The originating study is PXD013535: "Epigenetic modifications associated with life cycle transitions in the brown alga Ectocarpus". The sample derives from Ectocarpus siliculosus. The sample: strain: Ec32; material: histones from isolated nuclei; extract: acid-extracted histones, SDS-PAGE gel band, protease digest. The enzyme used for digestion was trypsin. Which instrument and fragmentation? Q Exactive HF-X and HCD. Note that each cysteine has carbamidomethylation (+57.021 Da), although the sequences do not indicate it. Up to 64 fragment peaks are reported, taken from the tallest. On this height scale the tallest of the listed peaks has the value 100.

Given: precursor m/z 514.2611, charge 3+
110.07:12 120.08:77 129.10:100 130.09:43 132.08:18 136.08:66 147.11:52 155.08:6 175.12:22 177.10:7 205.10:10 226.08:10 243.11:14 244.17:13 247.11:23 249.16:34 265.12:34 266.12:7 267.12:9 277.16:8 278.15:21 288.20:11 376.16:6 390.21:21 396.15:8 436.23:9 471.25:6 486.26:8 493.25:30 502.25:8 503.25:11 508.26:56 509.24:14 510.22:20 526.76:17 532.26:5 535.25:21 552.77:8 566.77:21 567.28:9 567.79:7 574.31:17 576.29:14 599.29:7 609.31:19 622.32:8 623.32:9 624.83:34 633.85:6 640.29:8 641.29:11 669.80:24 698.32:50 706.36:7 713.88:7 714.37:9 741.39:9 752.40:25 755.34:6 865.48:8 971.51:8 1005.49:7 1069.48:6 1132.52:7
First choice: EYTKERDDLLMK - probable
Monoisotopic mass: 1539.7603 Da | Bond coverage: 5 of 11 | Protein: CBS domain-containing protein (Esi_0327_0031, D7FXG6) | Species: Ectocarpus siliculosus | Precursor neutral mass: 1539.761 Da | Order taken from the database: K4-L10
Annotation:
mz,ion
129.10,y1-H2O
130.09,y1-NH3
136.08,immonium Y
147.11,y1
265.12,a2
278.15,y2
376.16,b3-H2O
471.25,y11+++
508.26,precursor-H2O+++
566.77,b9-H2O++
574.31,y9++
624.83,y10++
706.36,y11++
1132.52,b9-H2O